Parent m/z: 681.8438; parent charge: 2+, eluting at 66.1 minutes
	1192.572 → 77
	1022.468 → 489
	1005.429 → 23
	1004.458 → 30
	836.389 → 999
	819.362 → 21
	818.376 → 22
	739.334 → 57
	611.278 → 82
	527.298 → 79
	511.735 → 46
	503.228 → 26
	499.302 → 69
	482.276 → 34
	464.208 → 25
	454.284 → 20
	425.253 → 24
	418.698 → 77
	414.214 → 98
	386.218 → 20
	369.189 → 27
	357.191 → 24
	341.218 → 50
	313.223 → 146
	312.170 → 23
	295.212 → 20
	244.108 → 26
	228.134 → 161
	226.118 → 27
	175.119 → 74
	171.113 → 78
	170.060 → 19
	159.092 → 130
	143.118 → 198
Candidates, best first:
  GIGIWPQFSSDR, probability 99%
Chemical formula: C62H91N17O18
Calculated monoisotopic mass: 1361.6728 Da
Precursor error: +0.2 ppm
Cleavages seen: 8 of 11
Species: Sordaria macrospora
Neutral mass: 1361.673 Da
Residues whose order the peaks leave open: G1-I2, S9-D11
Assignments:
	1192.572 → 77 y10
	1022.468 → 489 y8
	1005.429 → 23 ?
	1004.458 → 30 y8-H2O
	836.389 → 999 y7
	819.362 → 21 y7-NH3
	818.376 → 22 y7-H2O
	739.334 → 57 y6
	611.278 → 82 y5
	527.298 → 79 b5
	511.735 → 46 y8++
	503.228 → 26 y8-NH3++
	499.302 → 69 a5
	482.276 → 34 ?
	464.208 → 25 y4
	454.284 → 20 ?
	425.253 → 24 ?
	418.698 → 77 y7++
	414.214 → 98 ?
	386.218 → 20 ?
	369.189 → 27 ?
	357.191 → 24 internal-GIW
	341.218 → 50 b4
	313.223 → 146 a4
	312.170 → 23 ?
	295.212 → 20 ?
	244.108 → 26 ?
	228.134 → 161 b3
	226.118 → 27 internal-PQ
	175.119 → 74 y1
	171.113 → 78 b2
	170.060 → 19 ?
	159.092 → 130 Imm-W
	143.118 → 198 a2

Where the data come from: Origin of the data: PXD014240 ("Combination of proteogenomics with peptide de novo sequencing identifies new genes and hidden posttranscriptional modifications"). Taxonomy: Sordaria macrospora. The sample: strain: R19027 (wild type); genotype: wild type; genome: PRJNA391581; material: mycelium; time: 7 days; medium: BMM liquid medium; method: trypsin digestion, pH 8. The digest was prepared with trypsin.